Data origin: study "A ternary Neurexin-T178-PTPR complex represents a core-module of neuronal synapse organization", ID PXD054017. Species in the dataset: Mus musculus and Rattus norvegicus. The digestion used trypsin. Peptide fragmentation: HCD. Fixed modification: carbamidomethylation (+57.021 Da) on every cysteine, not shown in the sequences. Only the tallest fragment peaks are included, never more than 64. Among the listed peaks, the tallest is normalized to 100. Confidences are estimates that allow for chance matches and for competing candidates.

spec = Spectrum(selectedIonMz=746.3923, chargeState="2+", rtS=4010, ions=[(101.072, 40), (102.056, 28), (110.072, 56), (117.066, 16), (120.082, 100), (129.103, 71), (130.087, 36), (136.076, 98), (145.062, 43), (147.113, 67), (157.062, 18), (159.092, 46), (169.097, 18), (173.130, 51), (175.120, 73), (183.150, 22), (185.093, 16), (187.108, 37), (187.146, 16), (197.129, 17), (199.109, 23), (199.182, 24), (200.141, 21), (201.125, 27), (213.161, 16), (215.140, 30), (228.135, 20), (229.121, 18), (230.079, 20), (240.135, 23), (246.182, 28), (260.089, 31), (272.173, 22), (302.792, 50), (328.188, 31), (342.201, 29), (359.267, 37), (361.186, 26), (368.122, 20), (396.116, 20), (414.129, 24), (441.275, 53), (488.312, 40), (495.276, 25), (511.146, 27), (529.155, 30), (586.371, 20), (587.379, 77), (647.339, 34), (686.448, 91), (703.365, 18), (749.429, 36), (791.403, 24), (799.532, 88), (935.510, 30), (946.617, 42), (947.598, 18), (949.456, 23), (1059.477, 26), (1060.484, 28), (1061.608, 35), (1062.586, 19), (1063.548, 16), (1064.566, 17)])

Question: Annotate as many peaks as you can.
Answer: 147.113 -> y1 +K, 246.182 -> y2 +V, 359.267 -> y3 +L, 488.312 -> y4 +E, 587.379 -> y5 +V, 686.448 -> y6 +V, 799.532 -> y7 +I, 145.062 -> b2 +SG, 260.089 -> b3 +D, 129.103 -> y1-18, 130.087 -> y1-17, 414.129 -> b5-17, 529.155 -> b6-17, 117.066 -> a2, 230.079 -> internal GDG, 328.188 -> internal VVE, 342.201 -> internal VEL, 441.275 -> internal IVVE, 102.056 -> immonium E, 120.082 -> immonium F

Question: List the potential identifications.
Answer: SGDGNDFIVVELVK, probability 0.99

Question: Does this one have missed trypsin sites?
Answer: No.